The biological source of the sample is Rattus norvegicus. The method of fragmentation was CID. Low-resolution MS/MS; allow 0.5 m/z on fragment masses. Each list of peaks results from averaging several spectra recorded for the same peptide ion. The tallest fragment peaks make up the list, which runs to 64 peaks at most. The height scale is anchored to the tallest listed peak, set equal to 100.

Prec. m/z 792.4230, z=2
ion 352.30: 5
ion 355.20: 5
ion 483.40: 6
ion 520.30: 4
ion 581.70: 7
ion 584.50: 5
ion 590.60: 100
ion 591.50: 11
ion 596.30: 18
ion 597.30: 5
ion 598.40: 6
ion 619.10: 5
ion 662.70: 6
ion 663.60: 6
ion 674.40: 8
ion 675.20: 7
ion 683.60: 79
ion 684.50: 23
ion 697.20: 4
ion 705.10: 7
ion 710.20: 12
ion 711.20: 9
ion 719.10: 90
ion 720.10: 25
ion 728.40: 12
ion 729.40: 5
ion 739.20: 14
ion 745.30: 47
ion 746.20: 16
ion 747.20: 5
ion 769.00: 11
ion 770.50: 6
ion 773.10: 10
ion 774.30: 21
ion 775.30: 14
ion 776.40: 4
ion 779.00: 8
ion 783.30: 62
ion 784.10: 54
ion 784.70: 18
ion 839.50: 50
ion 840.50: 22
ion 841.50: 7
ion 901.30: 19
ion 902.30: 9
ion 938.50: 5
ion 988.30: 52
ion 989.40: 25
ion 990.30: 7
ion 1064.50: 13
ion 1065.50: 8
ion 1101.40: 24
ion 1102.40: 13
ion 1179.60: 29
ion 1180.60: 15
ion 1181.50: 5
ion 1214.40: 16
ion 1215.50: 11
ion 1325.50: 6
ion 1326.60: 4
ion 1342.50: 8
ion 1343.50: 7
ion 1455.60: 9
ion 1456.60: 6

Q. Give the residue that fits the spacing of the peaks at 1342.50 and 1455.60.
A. Delta = 113.10; match: leucine or isoleucine (L/I) (residue mass 113.08).

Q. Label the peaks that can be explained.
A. 483.40 [b4] | 590.60 [b10^2] | 596.30 [b5] | 597.30 [b5 isotope] | 662.70 [y12-H2O^2] | 683.60 [b12^2] | 728.40 [y13^2] | 745.30 [y7] | 746.20 [y7 isotope] | 783.30 [precursor-H2O^2] | 839.50 [b7] | 840.50 [b7 isotope] | 901.30 [y8] | 902.30 [y8 isotope] | 988.30 [y9] | 989.40 [y9 isotope] | 1064.50 [b9] | 1065.50 [b9 isotope] | 1101.40 [y10] | 1102.40 [y10 isotope] | 1179.60 [b10] | 1180.60 [b10 isotope] | 1214.40 [y11] | 1215.50 [y11 isotope] | 1325.50 [y12-NH3] | 1326.60 [y12-NH3 isotope] | 1342.50 [y12] | 1343.50 [y12 isotope] | 1455.60 [y13] | 1456.60 [y13 isotope]

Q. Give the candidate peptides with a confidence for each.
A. KLQLLSRPQDGEAE
Estimated probability: 0.99
Also possible: n/a

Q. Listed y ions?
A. y7, y8, y9, y10, y11, y12 and y13.

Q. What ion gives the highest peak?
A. The ion b10^2 gives the peak at m/z 590.60; it corresponds to the first 10 residues (KLQLLSRPQD), charge 2+.